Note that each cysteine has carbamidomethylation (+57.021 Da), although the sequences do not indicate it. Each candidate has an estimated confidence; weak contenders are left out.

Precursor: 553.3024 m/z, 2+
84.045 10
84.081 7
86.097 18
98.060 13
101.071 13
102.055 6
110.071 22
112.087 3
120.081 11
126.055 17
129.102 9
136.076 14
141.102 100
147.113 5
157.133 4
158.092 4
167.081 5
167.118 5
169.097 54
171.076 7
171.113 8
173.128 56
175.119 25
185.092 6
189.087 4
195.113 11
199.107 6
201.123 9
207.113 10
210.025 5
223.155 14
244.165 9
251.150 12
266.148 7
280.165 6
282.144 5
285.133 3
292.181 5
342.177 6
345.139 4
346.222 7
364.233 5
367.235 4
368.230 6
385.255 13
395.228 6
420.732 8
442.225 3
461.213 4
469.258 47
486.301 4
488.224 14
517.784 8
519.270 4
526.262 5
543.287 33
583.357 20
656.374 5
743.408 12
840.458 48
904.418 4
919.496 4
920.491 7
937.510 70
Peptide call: APPPSLPSPSR (0.99)
Theoretical neutral mass: 1104.5928 Da
Precursor mass error: -2.3 ppm
Explained intensity: 65%
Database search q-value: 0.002
Observed mass: 1104.590 Da
Fragment annotation:
84.045 10 ?
84.081 7 ?
86.097 18 imm(L/I)
98.060 13 ?
101.071 13 ?
102.055 6 ?
110.071 22 ?
112.087 3 imm(R-NH3)
120.081 11 ?
126.055 17 ?
129.102 9 ?
136.076 14 ?
141.102 100 a2+
147.113 5 ?
157.133 4 ?
158.092 4 y1-NH3+
167.081 5 int. PS-H2O
167.118 5 int. PP-CO
169.097 54 b2+
171.076 7 ?
171.113 8 ?
173.128 56 int. SL-CO
175.119 25 y1+
185.092 6 int. PS
189.087 4 ?
195.113 11 int. PP
199.107 6 ?
201.123 9 int. SL
207.113 10 ?
210.025 5 ?
223.155 14 ?
244.165 9 ?
251.150 12 ?
266.148 7 b3+
280.165 6 ?
282.144 5 int. PPS
285.133 3 ?
292.181 5 ?
342.177 6 y3-NH3+
345.139 4 ?
346.222 7 ?
364.233 5 ?
367.235 4 ?
368.230 6 ?
385.255 13 ?
395.228 6 int. PPSL
420.732 8 y8++
442.225 3 ?
461.213 4 ?
469.258 47 y9++
486.301 4 ?
488.224 14 ?
517.784 8 y10++
519.270 4 ?
526.262 5 y5-NH3+
543.287 33 y5+
583.357 20 ?
656.374 5 y6+
743.408 12 y7+
840.458 48 y8+
904.418 4 ?
919.496 4 y9-H2O+
920.491 7 y9-NH3+
937.510 70 y9+

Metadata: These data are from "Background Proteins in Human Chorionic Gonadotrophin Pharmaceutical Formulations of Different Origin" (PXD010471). The sample was prepared from Homo sapiens. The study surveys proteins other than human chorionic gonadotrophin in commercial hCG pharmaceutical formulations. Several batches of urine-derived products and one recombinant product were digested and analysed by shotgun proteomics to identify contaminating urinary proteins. Proteins were digested with trypsin. Spectra were recorded on Q Exactive using HCD fragmentation.